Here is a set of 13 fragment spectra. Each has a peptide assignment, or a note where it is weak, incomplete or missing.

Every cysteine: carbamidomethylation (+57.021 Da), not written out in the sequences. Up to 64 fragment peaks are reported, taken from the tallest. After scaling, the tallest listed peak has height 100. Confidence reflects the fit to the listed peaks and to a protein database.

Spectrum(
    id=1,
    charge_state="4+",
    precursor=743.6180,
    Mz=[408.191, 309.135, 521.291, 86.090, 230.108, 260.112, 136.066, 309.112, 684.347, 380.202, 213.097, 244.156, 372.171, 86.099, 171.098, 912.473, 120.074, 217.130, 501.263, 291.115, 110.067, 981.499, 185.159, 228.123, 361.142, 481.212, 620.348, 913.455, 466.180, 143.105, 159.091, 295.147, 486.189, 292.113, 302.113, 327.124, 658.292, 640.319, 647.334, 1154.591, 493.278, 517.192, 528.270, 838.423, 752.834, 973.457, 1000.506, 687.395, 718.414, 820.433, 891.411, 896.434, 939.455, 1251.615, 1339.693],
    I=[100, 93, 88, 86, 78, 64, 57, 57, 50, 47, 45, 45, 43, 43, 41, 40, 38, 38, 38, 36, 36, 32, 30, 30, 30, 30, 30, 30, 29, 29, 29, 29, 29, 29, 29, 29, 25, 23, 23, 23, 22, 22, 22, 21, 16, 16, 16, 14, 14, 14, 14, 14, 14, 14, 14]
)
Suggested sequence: NGHVIYLDSATWYLSGGGLESMTQMIK
Probability correct: 90%
Modifications: none | Stretches of unproven order: N1-H3, L7-D8, S9-S15, G16-E20, S21-M22, T23-K27
Marked peaks:
| m/z | ion |
|---|---|
| 408.191 | b4 |
| 309.135 | b3 |
| 521.291 | b5 |
| 684.347 | b6 |
| 86.099 | imm L/I |
| 912.473 | b8 |
| 291.115 | b3-H2O |
| 981.499 | b9-H2O |
| 620.348 | y5 |
| 159.091 | imm W |
| 838.423 | y7 |
| 1251.615 | y12 |

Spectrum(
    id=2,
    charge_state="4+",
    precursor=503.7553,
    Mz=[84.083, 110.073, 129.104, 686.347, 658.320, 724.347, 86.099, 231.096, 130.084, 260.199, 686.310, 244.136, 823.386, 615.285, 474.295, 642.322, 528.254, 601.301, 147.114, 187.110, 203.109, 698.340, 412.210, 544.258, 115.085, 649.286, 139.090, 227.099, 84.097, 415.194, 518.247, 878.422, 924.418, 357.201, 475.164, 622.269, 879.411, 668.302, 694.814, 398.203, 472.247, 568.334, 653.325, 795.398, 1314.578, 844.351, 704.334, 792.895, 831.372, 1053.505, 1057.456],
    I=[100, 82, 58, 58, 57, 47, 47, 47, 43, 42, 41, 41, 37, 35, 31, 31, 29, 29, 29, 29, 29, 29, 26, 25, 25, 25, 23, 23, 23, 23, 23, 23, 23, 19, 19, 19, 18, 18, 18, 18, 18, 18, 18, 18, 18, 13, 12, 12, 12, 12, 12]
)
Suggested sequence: AADRNTGHTEEDKLDVLK
Probability correct: 90%
Modifications: none | Stretches of unproven order: A1-N5, T6-H8, T9-D12, K13-L14, D15-V16
Marked peaks:
| m/z | ion |
|---|---|
| 110.073 | imm H |
| 129.104 | y1-H2O |
| 86.099 | imm L/I |
| 130.084 | y1-NH3 |
| 260.199 | y2 |
| 823.386 | b8 |
| 474.295 | y4 |
| 528.254 | b5 |
| 147.114 | y1 |
| 115.085 | a2 |
| 649.286 | b12++ |

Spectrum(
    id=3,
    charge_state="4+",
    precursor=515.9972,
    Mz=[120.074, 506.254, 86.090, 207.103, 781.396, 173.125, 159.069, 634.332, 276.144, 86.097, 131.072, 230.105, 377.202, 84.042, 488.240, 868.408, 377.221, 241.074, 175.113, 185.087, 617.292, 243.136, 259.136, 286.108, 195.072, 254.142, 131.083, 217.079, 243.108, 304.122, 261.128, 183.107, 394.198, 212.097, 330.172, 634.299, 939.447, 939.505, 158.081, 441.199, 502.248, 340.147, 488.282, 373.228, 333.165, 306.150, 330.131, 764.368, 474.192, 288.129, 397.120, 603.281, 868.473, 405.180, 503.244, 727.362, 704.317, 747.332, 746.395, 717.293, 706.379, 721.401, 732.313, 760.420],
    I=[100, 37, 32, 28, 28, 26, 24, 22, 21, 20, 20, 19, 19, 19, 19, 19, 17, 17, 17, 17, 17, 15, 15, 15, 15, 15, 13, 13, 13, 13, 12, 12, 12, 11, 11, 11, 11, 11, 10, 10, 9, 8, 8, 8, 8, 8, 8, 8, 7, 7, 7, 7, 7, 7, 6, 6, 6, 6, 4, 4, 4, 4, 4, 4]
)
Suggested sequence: ASLETDSFLSAASFQETTR
Probability correct: 90%
Modifications: none | Stretches of unproven order: A1-T5, D6-S7, F8-A11, F14-Q15, T17-R19
Marked peaks:
| m/z | ion |
|---|---|
| 506.254 | y4 |
| 781.396 | y6 |
| 86.097 | imm L/I |
| 488.240 | y4-H2O |
| 868.408 | y7 |
| 377.221 | y3 |
| 617.292 | y5-NH3 |
| 259.136 | y2-NH3 |
| 131.083 | a2 |
| 939.447 | y8 |
| 502.248 | b5 |
| 764.368 | y6-NH3 |
| 704.317 | b7 |

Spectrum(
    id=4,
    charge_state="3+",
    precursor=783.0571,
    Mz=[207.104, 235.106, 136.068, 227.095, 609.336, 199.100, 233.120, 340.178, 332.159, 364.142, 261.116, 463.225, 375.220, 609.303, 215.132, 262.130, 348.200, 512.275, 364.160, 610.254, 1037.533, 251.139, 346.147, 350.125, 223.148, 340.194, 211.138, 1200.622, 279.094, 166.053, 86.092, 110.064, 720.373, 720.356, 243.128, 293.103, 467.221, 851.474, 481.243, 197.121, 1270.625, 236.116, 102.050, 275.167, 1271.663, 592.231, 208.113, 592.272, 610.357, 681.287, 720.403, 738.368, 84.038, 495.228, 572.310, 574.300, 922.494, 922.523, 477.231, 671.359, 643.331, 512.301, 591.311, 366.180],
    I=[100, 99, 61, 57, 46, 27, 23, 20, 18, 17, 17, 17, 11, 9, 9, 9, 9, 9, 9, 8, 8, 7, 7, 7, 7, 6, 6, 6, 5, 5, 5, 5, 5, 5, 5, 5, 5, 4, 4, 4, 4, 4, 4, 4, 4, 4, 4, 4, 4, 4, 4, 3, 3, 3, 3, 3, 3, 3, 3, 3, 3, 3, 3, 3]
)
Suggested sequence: AYELPELPYAYDALEPHIDK
Probability correct: 90%
Modifications: none | Stretches of unproven order: A1-Y2, P5-Y11, I18-K20
Marked peaks:
| m/z | ion |
|---|---|
| 235.106 | b2 |
| 609.336 | y5 |
| 332.159 | int. PYA |
| 364.142 | b3 |
| 463.225 | int. PHID |
| 375.220 | y3 |
| 348.200 | int. PHI |
| 512.275 | y4 |
| 364.160 | int. EPH |
| 1037.533 | y9 |
| 346.147 | int. EPH-H2O |
| 720.373 | y6-H2O |
| 851.474 | y7 |
| 592.272 | y10-NH3++ |
| 681.287 | int. PYAYDA |
| 738.368 | y6 |
| 922.494 | y8 |
| 477.231 | b4 |
| 591.311 | y5-H2O |

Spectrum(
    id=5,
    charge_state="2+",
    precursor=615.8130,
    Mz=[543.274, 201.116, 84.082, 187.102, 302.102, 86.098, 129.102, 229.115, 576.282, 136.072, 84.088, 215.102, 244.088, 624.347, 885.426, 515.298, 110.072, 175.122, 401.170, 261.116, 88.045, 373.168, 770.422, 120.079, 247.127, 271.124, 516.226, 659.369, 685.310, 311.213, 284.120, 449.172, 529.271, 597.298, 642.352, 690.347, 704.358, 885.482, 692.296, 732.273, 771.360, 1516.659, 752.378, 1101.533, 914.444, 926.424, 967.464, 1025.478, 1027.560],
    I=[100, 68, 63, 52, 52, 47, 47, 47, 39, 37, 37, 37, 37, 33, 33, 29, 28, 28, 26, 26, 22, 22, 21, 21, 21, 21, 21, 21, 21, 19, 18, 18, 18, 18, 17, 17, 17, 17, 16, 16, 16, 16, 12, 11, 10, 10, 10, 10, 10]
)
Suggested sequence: KIDADVQDVDL
Probability correct: 90%
Modifications: none | Stretches of unproven order: K1-D5, Q7-D8, D10-L11
Marked peaks:
| m/z | ion |
|---|---|
| 543.274 | b5 |
| 86.098 | imm L/I |
| 229.115 | y2-H2O |
| 624.347 | b6-H2O |
| 885.426 | b8 |
| 247.127 | y2 |
| 642.352 | b6 |
| 967.464 | b9-NH3 |

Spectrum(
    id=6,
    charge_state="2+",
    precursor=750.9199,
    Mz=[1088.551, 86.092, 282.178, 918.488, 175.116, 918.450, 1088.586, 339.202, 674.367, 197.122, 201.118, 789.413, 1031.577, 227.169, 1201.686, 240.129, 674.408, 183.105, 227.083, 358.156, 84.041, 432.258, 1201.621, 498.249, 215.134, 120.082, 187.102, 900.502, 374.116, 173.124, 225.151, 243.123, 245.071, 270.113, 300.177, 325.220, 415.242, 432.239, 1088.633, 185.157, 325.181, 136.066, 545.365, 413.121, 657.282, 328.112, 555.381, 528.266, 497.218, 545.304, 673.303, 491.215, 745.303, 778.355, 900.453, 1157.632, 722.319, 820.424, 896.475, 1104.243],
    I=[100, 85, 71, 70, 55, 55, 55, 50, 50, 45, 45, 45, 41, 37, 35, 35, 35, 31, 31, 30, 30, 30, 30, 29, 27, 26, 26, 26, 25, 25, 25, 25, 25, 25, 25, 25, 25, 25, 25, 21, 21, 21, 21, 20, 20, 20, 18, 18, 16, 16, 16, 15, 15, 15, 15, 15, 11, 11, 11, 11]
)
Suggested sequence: LSVLGIEDEIGTVR
Probability correct: 90%
Modifications: none | Stretches of unproven order: L1-V3, G5-I6, D8-I10, G11-V13
Marked peaks:
| m/z | ion |
|---|---|
| 1088.551 | y10 |
| 282.178 | b3-H2O |
| 175.116 | y1 |
| 918.450 | y8 |
| 789.413 | y7 |
| 358.156 | int. IED |
| 432.258 | y4 |
| 1201.621 | y11 |
| 374.116 | int. EDE |
| 900.453 | y8-H2O |

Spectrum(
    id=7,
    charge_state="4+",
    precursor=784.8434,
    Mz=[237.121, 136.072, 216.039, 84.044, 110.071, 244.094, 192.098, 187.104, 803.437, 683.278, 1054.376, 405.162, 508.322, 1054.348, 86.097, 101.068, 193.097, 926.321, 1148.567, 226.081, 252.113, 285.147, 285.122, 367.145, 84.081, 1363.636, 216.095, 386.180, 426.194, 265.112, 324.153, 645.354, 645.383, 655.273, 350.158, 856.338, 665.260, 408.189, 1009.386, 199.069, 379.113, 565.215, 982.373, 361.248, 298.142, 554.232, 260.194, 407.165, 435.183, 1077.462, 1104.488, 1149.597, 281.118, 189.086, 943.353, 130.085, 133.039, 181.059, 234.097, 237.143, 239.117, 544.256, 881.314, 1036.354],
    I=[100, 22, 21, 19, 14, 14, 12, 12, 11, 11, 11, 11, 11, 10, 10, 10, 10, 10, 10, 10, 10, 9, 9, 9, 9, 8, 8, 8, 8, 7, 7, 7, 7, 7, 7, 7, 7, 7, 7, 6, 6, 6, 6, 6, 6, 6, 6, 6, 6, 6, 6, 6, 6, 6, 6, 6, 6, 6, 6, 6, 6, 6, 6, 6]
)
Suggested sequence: TYGTGTHNDY(+79.97)QLQDVSQSEEGTHFTIK
Probability correct: 35%
Next best: TY(+79.97)GTGTHNDYQLQDVSQSEEGTHFTIK (25%); T(+79.97)YGTGTHNDYQLQDVSQSEEGTHFTIK (10%); TYGTGTHNDYQLQDVS(+79.97)QSEEGTHFTIK (10%)
These differ only in where the modification sits.
Marked peaks, assuming the first:
| m/z | ion |
|---|---|
| 237.121 | a2 |
| 84.044 | imm E-H2O |
| 110.071 | imm H |
| 803.437 | y7 |
| 508.322 | y4 |
| 86.097 | imm L/I |
| 1148.567 | y10 |
| 84.081 | imm K-NH3 |
| 1363.636 | y12 |
| 645.383 | y5 |
| 361.248 | y3 |
| 260.194 | y2 |
| 130.085 | y1-NH3 |

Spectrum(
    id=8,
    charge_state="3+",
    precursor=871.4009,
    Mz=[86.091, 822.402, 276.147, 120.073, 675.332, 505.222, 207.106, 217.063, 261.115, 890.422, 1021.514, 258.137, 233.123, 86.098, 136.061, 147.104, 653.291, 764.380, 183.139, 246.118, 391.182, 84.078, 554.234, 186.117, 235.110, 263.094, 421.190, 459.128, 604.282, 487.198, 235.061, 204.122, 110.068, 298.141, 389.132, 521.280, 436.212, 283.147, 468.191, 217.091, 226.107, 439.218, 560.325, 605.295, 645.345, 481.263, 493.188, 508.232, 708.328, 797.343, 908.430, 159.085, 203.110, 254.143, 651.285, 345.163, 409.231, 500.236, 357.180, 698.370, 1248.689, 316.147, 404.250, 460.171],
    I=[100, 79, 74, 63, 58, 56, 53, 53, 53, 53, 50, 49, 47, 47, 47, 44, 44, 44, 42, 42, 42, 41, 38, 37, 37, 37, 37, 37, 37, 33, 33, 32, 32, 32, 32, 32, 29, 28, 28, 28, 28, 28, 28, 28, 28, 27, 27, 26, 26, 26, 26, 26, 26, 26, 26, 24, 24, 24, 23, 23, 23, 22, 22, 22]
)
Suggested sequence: IPYFQDGSIM(+15.99)SFDCLFAVNDEK
Probability correct: 90%
Modifications: oxidation on M10 | Stretches of unproven order: I1-F4, Q5-S8, M10-L15, D20-K22
Marked peaks:
| m/z | ion |
|---|---|
| 822.402 | y7 |
| 675.332 | y6 |
| 505.222 | y4 |
| 1021.514 | b9 |
| 86.098 | imm L/I |
| 391.182 | y3 |
| 604.282 | y5 |
| 521.280 | b4 |
| 908.430 | b8 |

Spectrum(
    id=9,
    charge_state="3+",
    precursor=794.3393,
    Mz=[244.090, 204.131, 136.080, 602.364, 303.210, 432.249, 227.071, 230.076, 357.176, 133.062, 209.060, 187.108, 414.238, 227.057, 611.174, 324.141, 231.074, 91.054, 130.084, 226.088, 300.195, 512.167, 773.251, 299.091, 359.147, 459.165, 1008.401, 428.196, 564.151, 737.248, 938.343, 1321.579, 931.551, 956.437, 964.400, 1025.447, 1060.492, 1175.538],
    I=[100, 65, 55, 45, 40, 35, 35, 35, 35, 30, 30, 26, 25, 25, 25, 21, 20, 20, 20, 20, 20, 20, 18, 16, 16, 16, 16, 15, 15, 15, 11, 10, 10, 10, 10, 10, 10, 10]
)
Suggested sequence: DQLADNGGNSAYDNNDDAVEVGK
Probability correct: 90%
Modifications: none | Stretches of unproven order: D1-Q2, A4-Y12, N14-V19, E20-V21, G22-K23
Marked peaks:
| m/z | ion |
|---|---|
| 244.090 | b2 |
| 204.131 | y2 |
| 432.249 | y4 |
| 357.176 | b3 |
| 187.108 | y2-NH3 |
| 414.238 | y4-H2O |
| 1321.579 | y12-NH3 |
| 1025.447 | b11-H2O |
| 1060.492 | y10 |
| 1175.538 | y11 |

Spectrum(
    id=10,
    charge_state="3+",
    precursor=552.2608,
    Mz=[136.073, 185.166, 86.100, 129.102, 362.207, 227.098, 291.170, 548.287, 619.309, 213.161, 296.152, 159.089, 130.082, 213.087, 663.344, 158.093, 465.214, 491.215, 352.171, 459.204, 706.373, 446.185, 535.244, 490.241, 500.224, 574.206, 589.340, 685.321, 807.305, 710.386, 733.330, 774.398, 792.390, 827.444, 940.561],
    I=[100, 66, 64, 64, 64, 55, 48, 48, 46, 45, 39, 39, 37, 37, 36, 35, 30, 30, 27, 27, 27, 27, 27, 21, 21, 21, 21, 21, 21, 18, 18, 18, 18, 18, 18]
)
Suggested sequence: NDKPETYTSAWAGSK
Probability correct: 90%
Modifications: none | Stretches of unproven order: N1-T6, Y7-A10, G13-K15
Marked peaks:
| m/z | ion |
|---|---|
| 129.102 | y1-H2O |
| 362.207 | y4 |
| 291.170 | y3 |
| 548.287 | y5 |
| 491.215 | int. PETY |
| 685.321 | b6 |

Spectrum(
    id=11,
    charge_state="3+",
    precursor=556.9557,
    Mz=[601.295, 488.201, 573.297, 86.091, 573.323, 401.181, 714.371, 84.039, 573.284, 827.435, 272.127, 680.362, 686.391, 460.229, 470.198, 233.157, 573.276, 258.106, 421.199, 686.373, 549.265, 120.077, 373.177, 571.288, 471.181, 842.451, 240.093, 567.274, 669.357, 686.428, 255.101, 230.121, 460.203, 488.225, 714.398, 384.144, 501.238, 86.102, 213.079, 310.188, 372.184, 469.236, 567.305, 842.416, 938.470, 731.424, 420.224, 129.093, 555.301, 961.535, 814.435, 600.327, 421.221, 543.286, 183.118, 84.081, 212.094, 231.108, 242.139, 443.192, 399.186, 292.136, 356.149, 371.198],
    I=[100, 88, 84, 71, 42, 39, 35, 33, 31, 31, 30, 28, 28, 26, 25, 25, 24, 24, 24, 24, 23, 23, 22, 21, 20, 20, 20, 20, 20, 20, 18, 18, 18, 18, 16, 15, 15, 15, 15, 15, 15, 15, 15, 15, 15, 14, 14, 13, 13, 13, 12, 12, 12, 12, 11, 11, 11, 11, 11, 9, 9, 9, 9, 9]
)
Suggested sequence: RDESIIQFIEQYK
Probability correct: 99%
Modifications: none | Stretches of unproven order: R1-E3, E10-K13
Marked peaks:
| m/z | ion |
|---|---|
| 601.295 | b5 |
| 488.201 | b4 |
| 573.297 | a5 |
| 401.181 | b3 |
| 714.371 | b6 |
| 827.435 | y6 |
| 680.362 | y5 |
| 470.198 | b4-H2O |
| 549.265 | y4-H2O |
| 373.177 | a3 |
| 471.181 | b4-NH3 |
| 842.451 | b7 |
| 567.274 | y4 |
| 384.144 | b3-NH3 |
| 469.236 | y7-H2O++ |
| 938.470 | y7-NH3 |
| 420.224 | y3-H2O |
| 543.286 | b9-NH3++ |
| 84.081 | imm K-NH3 |

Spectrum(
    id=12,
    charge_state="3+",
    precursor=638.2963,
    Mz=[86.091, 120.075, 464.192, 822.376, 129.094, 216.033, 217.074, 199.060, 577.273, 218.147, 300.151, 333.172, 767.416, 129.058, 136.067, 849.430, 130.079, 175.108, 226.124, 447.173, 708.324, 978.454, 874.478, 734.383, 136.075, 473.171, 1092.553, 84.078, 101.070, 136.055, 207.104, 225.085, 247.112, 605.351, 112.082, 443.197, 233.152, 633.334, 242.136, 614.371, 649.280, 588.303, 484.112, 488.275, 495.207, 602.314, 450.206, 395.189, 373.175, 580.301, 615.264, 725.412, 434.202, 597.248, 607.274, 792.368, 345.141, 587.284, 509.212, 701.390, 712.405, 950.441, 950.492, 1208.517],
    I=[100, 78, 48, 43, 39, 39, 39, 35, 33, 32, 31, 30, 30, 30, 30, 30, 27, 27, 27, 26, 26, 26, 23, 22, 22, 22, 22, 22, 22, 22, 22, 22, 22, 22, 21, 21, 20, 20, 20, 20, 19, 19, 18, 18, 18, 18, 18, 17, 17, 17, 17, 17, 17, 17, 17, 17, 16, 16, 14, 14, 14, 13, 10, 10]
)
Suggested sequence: TDLFSREEINMICER
Probability correct: 90%
Modifications: only the fixed ones | Stretches of unproven order: T1-L3, F4-E8, C13-R15
Marked peaks:
| m/z | ion |
|---|---|
| 464.192 | y3 |
| 822.376 | y6 |
| 577.273 | y4 |
| 447.173 | y3-NH3 |
| 708.324 | y5 |
| 978.454 | b8 |
| 792.368 | y12++ |

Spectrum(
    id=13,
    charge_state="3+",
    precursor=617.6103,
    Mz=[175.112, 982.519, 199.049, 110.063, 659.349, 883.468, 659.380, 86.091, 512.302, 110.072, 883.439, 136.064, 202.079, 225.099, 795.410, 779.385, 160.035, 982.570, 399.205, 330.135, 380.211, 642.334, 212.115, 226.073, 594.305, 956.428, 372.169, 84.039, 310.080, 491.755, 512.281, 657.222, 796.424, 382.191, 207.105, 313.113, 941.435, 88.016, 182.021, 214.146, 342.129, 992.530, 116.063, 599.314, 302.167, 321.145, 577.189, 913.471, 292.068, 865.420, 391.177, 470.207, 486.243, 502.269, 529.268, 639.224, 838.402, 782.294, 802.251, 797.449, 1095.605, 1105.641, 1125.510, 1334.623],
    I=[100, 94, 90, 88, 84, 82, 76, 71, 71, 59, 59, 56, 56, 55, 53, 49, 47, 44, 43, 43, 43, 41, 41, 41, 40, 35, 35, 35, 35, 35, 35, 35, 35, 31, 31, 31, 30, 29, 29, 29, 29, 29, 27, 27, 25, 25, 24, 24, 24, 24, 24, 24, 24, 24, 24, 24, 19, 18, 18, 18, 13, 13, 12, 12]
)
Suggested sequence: MS(+79.97)QSNQIVSHFLSHR
Probability correct: 60%
Next best: MSQS(+79.97)NQIVSHFLSHR (40%)
These differ only in where the modification sits.
Marked peaks, assuming the first:
| m/z | ion |
|---|---|
| 982.519 | y8 |
| 659.349 | y5 |
| 883.468 | y7 |
| 512.302 | y4 |
| 110.072 | imm H |
| 779.385 | y6-NH3 |
| 399.205 | y3 |
| 642.334 | y5-NH3 |
| 491.755 | y8++ |
| 796.424 | y6 |
| 1095.605 | y9 |

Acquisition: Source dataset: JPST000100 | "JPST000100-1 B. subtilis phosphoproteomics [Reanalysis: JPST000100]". The sample material stems from Bacillus subtilis. Experimental condition: extract: phosphopeptide enrichment. Proteolysis was carried out with trypsin. The measurements were made on TripleTOF 5600.